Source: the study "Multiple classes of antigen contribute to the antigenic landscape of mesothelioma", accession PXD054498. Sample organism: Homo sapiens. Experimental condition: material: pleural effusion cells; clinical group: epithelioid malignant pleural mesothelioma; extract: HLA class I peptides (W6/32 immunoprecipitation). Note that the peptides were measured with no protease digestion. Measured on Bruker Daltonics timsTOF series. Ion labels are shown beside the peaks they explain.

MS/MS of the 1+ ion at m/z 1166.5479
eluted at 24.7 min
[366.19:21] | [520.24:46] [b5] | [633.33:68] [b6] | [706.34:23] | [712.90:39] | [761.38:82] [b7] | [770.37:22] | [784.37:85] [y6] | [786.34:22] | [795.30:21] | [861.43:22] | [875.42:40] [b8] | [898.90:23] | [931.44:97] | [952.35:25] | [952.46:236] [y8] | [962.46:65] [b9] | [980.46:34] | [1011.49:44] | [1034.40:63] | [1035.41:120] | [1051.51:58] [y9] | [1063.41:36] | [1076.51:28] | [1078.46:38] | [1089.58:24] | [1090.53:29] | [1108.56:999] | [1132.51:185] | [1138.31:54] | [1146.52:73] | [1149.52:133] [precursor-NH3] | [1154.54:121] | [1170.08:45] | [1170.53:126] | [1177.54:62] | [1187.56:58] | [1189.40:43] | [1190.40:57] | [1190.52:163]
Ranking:
#1 DVPAHLQNSW [99%]
Mods: none; Calculated mass: 1165.5516 Da; Precursor mass error: -9.4 ppm; Matched intensity: 23%; Protein match: PAT complex subunit CCDC47 (CCDC47, Q96A33); Observed mass: 1165.541 Da